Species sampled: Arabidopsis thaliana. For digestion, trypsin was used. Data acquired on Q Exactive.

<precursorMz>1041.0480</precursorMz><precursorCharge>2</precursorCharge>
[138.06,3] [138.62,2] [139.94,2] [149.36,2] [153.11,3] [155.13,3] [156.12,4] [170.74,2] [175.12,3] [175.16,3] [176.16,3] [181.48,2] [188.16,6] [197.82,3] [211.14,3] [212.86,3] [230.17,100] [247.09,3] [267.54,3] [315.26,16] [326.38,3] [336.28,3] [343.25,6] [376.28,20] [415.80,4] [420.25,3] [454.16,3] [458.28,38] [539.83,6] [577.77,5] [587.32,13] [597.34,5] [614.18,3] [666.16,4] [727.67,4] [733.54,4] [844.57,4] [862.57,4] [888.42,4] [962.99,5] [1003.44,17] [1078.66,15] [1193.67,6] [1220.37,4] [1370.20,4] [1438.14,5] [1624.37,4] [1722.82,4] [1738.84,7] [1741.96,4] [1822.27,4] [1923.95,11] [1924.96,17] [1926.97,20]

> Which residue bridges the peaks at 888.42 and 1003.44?
The step is 115.02; aspartate (D) has residue mass 115.03 and matches it.

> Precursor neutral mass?
Using (m/z − 1.00728) × 2, the mass is 2080.081 Da.

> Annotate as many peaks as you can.
y1 +K(tmt) (376.28) | y2 +K(tmt) (733.54) | y3 +E (862.57) | y5 +SE (1078.66) | y6 +D (1193.67) | y6^2 (597.34) | y11 (1738.84) | b1 +(tmt)-I (343.25) | b2 +D (458.28) | b3 +E (587.32) | b6 +EGD (888.42) | b7 +D (1003.44) | y3-H2O (844.57) | a1 (315.26) | tag ion (230.17)

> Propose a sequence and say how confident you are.
(tmt)-IDEEGDDSEEK(tmt)K(tmt) - very strong, 99%